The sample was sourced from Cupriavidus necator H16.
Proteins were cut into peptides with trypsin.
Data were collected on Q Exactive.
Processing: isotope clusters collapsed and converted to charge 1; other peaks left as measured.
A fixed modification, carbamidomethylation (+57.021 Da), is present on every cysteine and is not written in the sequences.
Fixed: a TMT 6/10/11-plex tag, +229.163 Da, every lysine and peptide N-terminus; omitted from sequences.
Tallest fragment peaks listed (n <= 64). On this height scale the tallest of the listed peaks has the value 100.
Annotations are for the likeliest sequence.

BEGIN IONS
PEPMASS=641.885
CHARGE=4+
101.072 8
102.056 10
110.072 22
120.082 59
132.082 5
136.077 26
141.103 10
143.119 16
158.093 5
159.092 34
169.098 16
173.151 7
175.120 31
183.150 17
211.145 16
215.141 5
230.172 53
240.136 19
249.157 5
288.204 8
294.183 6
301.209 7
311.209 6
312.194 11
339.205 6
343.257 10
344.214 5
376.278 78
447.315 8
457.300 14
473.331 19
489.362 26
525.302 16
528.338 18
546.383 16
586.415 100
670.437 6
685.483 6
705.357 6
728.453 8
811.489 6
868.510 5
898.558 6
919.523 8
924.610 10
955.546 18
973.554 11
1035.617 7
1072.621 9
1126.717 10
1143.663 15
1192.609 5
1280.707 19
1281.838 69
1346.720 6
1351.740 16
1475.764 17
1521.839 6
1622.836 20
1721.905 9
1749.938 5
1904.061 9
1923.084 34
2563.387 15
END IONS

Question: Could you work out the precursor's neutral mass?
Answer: 2563.511 Da, found by subtracting 1.00728 from the m/z and multiplying the difference by 4.

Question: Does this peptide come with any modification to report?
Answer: Nope.

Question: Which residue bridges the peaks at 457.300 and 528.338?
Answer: Observed 71.038, residue mass 71.037, matched to alanine (A).

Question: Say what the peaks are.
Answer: 376.278: y1 +K; 489.362: y2 +L; 586.415: y3 +P; 685.483: y4 +V; 924.610: y7 +PAA; 344.214: b1 +N; 457.300: b2 +I; 528.338: b3 +A; 728.453: b5 +LS; 973.554: b8 +TGS; 1072.621: b9 +V; 1143.663: b10 +A; 811.489: b6-H2O; 955.546: b8-H2O; 240.136: internal-PAA; 294.183: internal-PLT-H2O; 312.194: internal-PLT; 339.205: internal-PAAV; 159.092: imm. W; 230.172: whole tag

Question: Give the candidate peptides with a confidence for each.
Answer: NIALSTGSVAWPLTPAAVPLK (prob. 0.99)

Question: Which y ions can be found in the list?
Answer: y1, y2, y3, y4 and y7.

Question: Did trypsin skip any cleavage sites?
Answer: No site was missed.

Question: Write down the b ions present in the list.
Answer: b1, b2, b3, b5, b8, b9 and b10.